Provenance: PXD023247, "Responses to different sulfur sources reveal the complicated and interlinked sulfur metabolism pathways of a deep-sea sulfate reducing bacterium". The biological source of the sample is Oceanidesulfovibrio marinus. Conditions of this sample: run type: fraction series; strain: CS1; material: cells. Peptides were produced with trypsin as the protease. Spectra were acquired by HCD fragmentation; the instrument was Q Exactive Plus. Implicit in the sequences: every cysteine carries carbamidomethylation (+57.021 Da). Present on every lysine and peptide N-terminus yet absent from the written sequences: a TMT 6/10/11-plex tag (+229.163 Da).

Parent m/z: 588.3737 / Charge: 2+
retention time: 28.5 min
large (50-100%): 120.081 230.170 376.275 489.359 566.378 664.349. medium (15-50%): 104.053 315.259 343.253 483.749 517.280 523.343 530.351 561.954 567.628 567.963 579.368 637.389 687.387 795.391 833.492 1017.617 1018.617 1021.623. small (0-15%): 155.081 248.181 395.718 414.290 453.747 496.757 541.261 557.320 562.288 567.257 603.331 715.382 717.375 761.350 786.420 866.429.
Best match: IASADLK 98%
Modified residues: only the fixed ones
Molecular formula: C47[13C]8H96N10[15N]2O15
Explained intensity: 35%
Measured neutral mass: 1174.733 Da
Order taken from the database: S3-D5
Peak labels:
230.170,cleaved tag
376.275,y1
489.359,y2
579.368,p-H2O(2+)
687.387,b5
343.253,b1
833.492,y6
315.259,a1
414.290,b2